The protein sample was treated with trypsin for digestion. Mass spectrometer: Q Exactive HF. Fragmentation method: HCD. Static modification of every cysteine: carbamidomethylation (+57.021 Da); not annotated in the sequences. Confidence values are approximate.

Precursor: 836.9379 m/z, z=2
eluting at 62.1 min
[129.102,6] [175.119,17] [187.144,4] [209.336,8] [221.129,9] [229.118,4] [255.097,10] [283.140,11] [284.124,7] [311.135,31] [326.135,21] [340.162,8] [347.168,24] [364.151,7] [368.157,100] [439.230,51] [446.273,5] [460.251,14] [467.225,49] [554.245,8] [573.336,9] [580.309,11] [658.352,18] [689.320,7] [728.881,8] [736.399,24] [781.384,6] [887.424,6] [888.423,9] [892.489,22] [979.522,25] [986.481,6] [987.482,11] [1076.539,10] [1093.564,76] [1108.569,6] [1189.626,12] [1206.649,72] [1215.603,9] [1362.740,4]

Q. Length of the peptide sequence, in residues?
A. 17 residues.

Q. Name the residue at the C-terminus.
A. R = arginine.

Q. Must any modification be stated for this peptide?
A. Yes. The peptide carries the following: cyclisation to pyroglutamate on the N-terminus.

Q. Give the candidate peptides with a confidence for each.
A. (pyro)-QAGAGVINSGVYLLGDR (0.99)

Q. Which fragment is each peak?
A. 175.119 [y1] | 283.140 [a4] | 311.135 [b4] | 340.162 [a5] | 347.168 [y3] | 368.157 [b5] | 439.230 [a6] | 460.251 [y4] | 467.225 [b6] | 573.336 [y5] | 580.309 [b7] | 736.399 [y6] | 781.384 [b9] | 892.489 [y8] | 979.522 [y9] | 1076.539 [y10-NH3] | 1093.564 [y10] | 1189.626 [y11-NH3] | 1206.649 [y11] | 1362.740 [y13]